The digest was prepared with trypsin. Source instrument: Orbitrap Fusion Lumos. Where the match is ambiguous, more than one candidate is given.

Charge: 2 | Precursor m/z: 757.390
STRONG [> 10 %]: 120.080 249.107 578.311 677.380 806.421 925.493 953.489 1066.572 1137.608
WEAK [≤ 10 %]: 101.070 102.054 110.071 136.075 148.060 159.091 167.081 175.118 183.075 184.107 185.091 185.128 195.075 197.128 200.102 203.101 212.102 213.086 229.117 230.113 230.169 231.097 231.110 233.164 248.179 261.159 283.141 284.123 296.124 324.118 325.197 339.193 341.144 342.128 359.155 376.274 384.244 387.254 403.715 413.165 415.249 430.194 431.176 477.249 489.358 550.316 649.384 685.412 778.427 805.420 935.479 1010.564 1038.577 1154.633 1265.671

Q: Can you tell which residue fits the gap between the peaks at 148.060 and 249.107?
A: Subtraction gives 101.047, which matches the residue mass of threonine (T) (101.048).

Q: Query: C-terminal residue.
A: Glutamate, written E.

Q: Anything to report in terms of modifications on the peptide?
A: Yes. Mods: a TMT 6/10/11-plex tag on the N-terminus.

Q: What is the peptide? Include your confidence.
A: (tmt)-GQYVEFLAQTE
Assignment confidence: secure, 99%

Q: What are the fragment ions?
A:
  806.42 b5
  953.49 b6
  120.08 imm F
  677.38 b4
  578.31 b3
  1066.57 b7
  1137.61 b8
  249.11 y2
  925.49 a6
  148.06 y1
  415.25 b2
  230.17 tag ion
  778.43 a5
  231.10 y2-H2O
  359.16 y3-H2O
  1038.58 a7
  649.38 a4
  550.32 a3
  102.05 imm E
  200.10 int. AQ
  136.08 imm Y
  212.10 int. QT-H2O
  233.16 int. FL-CO
  261.16 int. FL
  1265.67 b9
  101.07 imm Q
  230.11 int. QT
  431.18 y4-NH3
  387.25 a2
  935.48 b6-H2O
  185.13 int. LA
  430.19 y4-H2O
  229.12 int. VE

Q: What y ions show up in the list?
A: y1 and y2.